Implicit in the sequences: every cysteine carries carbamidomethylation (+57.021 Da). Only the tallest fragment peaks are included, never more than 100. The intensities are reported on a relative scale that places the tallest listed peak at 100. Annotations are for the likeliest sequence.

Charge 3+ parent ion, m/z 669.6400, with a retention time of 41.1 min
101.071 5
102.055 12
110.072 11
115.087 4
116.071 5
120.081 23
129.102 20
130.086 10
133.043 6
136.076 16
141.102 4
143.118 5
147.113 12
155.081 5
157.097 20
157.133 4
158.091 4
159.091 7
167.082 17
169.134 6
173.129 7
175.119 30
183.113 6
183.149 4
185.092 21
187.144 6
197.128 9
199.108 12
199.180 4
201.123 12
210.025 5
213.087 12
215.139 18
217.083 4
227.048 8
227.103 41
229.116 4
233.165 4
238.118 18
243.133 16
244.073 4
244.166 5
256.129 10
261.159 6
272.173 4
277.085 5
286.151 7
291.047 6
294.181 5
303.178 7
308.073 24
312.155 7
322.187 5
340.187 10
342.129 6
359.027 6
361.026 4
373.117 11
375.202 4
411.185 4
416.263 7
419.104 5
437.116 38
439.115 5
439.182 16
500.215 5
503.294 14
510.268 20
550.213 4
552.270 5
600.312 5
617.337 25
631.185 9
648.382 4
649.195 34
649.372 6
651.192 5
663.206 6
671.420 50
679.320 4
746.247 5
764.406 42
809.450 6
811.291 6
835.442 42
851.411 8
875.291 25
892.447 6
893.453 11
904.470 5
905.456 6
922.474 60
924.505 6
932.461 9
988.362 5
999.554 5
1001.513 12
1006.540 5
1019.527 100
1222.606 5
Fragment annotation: 175.119 (y1 +R), 303.178 (y2 +Q), 416.263 (y3 +L), 503.294 (y4 +S), 617.337 (y5 +N), 764.406 (y6 +F), 835.442 (y7 +A), 922.474 (y8 +S), 1019.527 (y9 +P), 510.268 (y9 2+), 308.073 (b2 +CM(ox)), 437.116 (b3 +E), 649.195 (b5 +PD), 746.247 (b6 +P), 875.291 (b7 +E), 158.091 (y1-NH3), 286.151 (y2-NH3), 600.312 (y5-NH3), 904.470 (y8-H2O), 905.456 (y8-NH3), 1001.513 (y9-H2O), 244.073 (b2-CH4SO), 373.117 (b3-CH4SO), 419.104 (b3-H2O), 631.185 (b5-H2O), 811.291 (b7-CH4SO), 133.043 (a1), 157.097 (internal-PS-CO), 167.082 (internal-PS-H2O), 173.129 (internal-SL-CO), 183.113 (internal-SL-H2O), 185.092 (internal-PS), 199.108 (internal-EP-CO), 201.123 (internal-SL), 213.087 (internal-PD), 215.139 (internal-EI-CO), 227.103 (internal-EP), 238.118 (internal-PSA-H2O), 243.133 (internal-EI), 256.129 (internal-PSA), 277.085 (internal-M(ox)E), 340.187 (internal-PEI), 342.129 (internal-EPD), 439.182 (internal-EPDP), 552.270 (internal-PDPEI), 101.071 (imm(Q)), 102.055 (imm(E)), 120.081 (imm(F))
Candidate: CM(ox)EPDPEIPSAFNSLQR (confidence 99%)
Monoisotopic mass: 2005.8874 Da; Precursor mass error: +5.4 ppm; Source protein: ADP-ribosylhydrolase ARH3 (ADPRS, Q9NX46); Neutral mass: 2005.898 Da; Order taken from the database: C1-M2, P4-D5

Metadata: The sample material stems from Homo sapiens. Peptides were generated by digestion with trypsin. The peptide ions were fragmented by HCD.